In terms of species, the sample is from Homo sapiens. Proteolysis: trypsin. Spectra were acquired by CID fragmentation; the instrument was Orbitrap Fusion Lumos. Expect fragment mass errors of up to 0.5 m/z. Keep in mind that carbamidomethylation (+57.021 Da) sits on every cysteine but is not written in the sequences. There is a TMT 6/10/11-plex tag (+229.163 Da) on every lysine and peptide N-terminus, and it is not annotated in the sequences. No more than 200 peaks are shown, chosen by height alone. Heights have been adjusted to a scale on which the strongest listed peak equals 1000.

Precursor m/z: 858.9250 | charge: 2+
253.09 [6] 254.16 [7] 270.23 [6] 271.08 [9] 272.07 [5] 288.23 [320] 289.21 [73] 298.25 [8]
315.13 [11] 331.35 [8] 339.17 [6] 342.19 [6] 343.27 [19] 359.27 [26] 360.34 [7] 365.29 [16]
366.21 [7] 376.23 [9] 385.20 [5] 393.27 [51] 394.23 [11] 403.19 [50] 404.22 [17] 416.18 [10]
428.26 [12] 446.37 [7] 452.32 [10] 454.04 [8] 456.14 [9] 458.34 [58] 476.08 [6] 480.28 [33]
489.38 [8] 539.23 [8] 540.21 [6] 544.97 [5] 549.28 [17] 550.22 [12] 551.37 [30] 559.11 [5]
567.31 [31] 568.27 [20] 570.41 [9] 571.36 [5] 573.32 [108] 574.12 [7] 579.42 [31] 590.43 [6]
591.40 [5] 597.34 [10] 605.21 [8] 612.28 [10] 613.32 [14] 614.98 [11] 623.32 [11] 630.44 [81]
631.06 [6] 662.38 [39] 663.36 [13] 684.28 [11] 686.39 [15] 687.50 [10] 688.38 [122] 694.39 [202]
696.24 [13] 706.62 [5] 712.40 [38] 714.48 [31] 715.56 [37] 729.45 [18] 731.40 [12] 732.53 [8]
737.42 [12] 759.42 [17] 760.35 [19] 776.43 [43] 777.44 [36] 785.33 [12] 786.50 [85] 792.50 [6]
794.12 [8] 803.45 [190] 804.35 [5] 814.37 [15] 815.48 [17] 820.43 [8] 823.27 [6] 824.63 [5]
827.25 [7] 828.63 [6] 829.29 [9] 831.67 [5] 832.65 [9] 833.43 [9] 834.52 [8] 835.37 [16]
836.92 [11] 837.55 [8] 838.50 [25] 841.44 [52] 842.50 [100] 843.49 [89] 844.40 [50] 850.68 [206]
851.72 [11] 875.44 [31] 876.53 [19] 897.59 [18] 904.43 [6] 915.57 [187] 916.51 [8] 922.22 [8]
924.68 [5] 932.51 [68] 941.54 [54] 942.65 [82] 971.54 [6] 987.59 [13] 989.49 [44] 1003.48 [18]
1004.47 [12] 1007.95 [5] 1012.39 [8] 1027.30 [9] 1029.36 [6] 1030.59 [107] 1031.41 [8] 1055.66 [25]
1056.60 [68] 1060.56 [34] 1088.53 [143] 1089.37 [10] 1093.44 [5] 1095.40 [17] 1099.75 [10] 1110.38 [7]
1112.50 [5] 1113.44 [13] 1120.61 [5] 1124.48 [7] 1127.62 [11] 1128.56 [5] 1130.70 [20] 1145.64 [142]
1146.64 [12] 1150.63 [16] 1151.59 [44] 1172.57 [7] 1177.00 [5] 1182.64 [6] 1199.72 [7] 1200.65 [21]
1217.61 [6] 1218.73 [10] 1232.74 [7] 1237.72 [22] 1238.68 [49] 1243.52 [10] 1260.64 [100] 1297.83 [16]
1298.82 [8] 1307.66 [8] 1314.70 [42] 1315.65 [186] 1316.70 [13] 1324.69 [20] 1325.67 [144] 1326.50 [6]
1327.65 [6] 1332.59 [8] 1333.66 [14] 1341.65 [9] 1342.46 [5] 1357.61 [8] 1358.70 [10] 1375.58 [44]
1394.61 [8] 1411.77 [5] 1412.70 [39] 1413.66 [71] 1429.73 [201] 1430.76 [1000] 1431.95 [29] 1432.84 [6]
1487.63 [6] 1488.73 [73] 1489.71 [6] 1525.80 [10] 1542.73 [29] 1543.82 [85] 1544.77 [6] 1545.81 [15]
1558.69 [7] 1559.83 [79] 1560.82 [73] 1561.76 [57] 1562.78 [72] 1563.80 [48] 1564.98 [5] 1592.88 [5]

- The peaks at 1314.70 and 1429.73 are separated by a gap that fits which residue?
  Peak-to-peak difference 115.03; matches aspartate (D), residue mass 115.03.

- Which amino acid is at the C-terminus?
  R, arginine.

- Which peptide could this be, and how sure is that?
  YSSFQVNGSDDIR
Assignment confidence: confident

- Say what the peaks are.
  288.23 → y2
393.27 → b1
394.23 → b1+i
403.19 → y3
404.22 → y3+i
480.28 → b2
567.31 → b3
662.38 → y6
663.36 → y6+i
714.48 → b4
776.43 → y7
842.50 → b5
875.44 → y8
876.53 → y8+i
941.54 → b6
1055.66 → b7
1237.72 → y11
1314.70 → b10
1324.69 → y12
1412.70 → b11-17
1429.73 → b11
1542.73 → b12

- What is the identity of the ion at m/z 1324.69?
  The signal at m/z 1324.69 is annotated y12: the last 12 residues (SSFQVNGSDDIR), charge 1+.

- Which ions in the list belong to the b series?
  b1, b2, b3, b4, b5, b6, b7, b10, b11 and b12.

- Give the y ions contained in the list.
  y2, y3, y6, y7, y8, y11 and y12.